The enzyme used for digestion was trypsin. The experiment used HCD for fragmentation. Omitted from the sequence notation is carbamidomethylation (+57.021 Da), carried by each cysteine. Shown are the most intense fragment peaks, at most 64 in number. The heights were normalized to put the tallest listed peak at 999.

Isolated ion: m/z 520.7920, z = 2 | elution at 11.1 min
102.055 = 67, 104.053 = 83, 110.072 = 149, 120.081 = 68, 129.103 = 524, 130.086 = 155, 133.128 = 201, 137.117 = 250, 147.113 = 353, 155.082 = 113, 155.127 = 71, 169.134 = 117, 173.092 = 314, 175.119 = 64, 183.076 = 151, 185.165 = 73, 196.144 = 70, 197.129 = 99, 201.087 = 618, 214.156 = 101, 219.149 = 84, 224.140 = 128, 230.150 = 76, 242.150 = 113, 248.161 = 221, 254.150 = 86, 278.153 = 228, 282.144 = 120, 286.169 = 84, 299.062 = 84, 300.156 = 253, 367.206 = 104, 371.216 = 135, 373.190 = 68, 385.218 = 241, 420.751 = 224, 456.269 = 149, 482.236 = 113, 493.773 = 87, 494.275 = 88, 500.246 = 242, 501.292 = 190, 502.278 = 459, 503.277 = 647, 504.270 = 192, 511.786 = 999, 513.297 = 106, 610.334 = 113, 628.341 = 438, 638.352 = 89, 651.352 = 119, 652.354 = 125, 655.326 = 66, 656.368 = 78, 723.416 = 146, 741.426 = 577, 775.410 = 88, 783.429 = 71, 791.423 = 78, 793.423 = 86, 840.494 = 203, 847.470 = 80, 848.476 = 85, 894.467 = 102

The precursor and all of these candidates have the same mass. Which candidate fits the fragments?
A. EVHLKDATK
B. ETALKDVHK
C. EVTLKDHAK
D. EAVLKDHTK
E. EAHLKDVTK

EAVLKDHTK, candidate D.

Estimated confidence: 0.99
Ion assignments: 102.06 a1, 110.07 Imm-H, 129.10 y1-H2O, 130.09 y1-NH3, 147.11 y1, 173.09 a2, 183.08 b2-H2O, 201.09 b2, 230.15 y2-H2O, 248.16 y2, 282.14 b3-H2O, 300.16 b3, 367.21 y3-H2O, 371.22 y6²⁺, 385.22 y3, 420.75 y7²⁺, 456.27 y8²⁺, 482.24 y4-H2O, 494.28 int LKDH, 500.25 y4, 511.79 prec-H2O²⁺, 610.33 y5-H2O, 628.34 y5, 638.35 b6-H2O, 656.37 b6, 723.42 y6-H2O, 741.43 y6, 775.41 b7-H2O, 793.42 b7, 840.49 y7, 894.47 b8